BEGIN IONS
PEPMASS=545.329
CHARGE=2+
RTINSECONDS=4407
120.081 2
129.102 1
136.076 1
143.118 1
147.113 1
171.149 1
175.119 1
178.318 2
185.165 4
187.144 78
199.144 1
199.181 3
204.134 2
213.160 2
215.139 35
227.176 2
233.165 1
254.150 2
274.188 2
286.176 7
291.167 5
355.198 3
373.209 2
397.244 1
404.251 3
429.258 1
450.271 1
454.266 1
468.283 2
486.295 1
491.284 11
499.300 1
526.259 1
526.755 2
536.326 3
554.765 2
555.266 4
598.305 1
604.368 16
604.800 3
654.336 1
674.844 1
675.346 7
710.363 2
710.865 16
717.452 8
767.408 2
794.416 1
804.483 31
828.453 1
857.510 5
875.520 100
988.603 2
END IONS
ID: TLASLLSLSGK (99%)
Molecular formula: C48H88N12O16 | Calculated mass: 1088.6441 Da | Cleavages seen: 10 of 10 | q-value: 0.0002 | Order taken from the database: none
Peak annotations:
y9: 875.520
a2: 187.144
b2: 215.139
y8: 804.483
y6: 604.368
y5: 491.284
y7: 717.452
b3: 286.176
y3: 291.167
y9-18: 857.510
int(LL-28): 199.181
y4: 404.251
p-18^2: 536.326
b4-18: 355.198
b5-18: 468.283
int(LL): 227.176
y10: 988.603
y2: 204.134
b4: 373.209
y9-18^2: 429.258
b5: 486.295
y1: 147.113
y1-18: 129.102

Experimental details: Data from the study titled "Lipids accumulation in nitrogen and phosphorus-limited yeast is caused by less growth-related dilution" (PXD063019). The study covers Yarrowia lipolytica and Rhodotorula toruloides. Sample conditions: strain: IFO0880; material: cells; method: label-free data-dependent acquisition, Orbitrap Fusion Lumos. The peptides come from proteins digested with trypsin. Peptide fragmentation: HCD.